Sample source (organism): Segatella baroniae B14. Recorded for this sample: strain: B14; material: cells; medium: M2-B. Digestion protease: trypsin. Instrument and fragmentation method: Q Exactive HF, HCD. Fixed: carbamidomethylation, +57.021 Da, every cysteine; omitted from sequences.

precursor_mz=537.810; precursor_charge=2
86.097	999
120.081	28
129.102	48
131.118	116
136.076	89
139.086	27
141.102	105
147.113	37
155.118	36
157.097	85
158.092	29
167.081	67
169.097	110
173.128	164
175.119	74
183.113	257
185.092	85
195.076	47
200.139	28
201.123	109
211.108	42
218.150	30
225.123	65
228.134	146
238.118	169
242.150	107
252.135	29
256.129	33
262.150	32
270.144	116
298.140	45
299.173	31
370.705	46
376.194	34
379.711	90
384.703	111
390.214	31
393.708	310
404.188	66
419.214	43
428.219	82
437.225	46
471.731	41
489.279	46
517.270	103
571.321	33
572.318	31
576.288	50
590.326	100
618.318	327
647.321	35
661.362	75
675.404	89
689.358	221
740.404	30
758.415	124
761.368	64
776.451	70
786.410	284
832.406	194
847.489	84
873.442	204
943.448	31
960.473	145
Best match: INATGTSLVAK [high, 99%]
Theoretical neutral mass: 1073.6081 Da; Explained intensity: 26%; Protein match: Translocation and assembly module TamB C-terminal domain-containing protein (PBR_2833, D8DT80); Position in protein: 809-819; Neutral mass: 1073.605 Da; Residues the ladder does not order: I1-N2, G5-V9
Fragment matches: 147.113 = y1, 218.150 = y2, 675.404 = y7, 776.451 = y8, 847.489 = y9, 228.134 = b2, 299.173 = b3, 129.102 = y1-H2O, 201.123 = y2-NH3, 211.108 = b2-NH3, 200.139 = a2, 86.097 = imm L/I
Likely co-fragmented peptide: LQANAWQSR (2+, m/z 537.28): 175.119 = y1, 242.150 = b2, 262.150 = y2, 576.288 = y4, 647.321 = y5, 761.368 = y6, 832.406 = y7